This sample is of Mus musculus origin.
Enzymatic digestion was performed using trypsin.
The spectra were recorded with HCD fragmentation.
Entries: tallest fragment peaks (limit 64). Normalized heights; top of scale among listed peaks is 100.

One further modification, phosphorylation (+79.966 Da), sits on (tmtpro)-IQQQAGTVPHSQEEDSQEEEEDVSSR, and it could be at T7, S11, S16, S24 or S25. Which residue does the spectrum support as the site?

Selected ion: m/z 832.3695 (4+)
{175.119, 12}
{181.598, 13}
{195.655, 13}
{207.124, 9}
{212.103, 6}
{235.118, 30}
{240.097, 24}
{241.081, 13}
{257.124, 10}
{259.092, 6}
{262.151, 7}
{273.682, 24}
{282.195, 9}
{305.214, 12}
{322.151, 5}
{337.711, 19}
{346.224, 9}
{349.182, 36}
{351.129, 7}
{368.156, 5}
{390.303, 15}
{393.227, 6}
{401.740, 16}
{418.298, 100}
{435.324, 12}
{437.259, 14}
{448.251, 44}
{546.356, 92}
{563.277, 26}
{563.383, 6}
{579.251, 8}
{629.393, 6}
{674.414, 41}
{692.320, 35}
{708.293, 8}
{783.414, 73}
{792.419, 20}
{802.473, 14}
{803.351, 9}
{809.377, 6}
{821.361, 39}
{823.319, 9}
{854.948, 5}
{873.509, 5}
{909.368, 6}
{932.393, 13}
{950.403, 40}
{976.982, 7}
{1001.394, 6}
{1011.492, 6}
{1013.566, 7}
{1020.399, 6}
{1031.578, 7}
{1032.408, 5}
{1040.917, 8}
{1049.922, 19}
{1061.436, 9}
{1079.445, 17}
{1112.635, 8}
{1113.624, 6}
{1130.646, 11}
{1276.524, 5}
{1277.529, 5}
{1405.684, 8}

S16, not S11, is consistent with b13(2+) at 854.948 and b15(2+) at 976.982. The ions y4 at 448.251, y7 at 821.361 and y8 at 950.403 fit S16 and not S24. Ion(s) b15(2+) at 976.982, b7 at 1031.578 and b8 at 1130.646: match for S16, no match for T7. It is on S16, making the peptide (tmtpro)-IQQQAGTVPHSQEEDS(ph)QEEEEDVSSR.

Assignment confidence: secure, 98%
Labelled peaks: y1 at 175.119; int(PH-28) at 207.124; int(PH) at 235.118; int(EE-18) at 241.081; int(QQ) at 257.124; int(EE) at 259.092; y2 at 262.151; cleaved tag at 305.214; int(PHS) at 322.151; y3 at 349.182; a1 at 390.303; b1 at 418.298; y4 at 448.251; b2 at 546.356; y5 at 563.277; int(PHSQE) at 579.251; b3 at 674.414; y6 at 692.320; int(PHSQEE) at 708.293; b4 at 802.473; y7-18 at 803.351; y7 at 821.361; b13(2+) at 854.948; b5 at 873.509; y8-18 at 932.393; y8 at 950.403; b15(2+) at 976.982; y17-98(2+) at 1001.394; b16-98(2+) at 1011.492; b7-18 at 1013.566; b7 at 1031.578; y18-98(2+) at 1049.922; y9-18 at 1061.436; y9 at 1079.445; b8-18 at 1112.635; b8-17 at 1113.624; b8 at 1130.646; y11-98 at 1276.524; y11-98 M+1 at 1277.529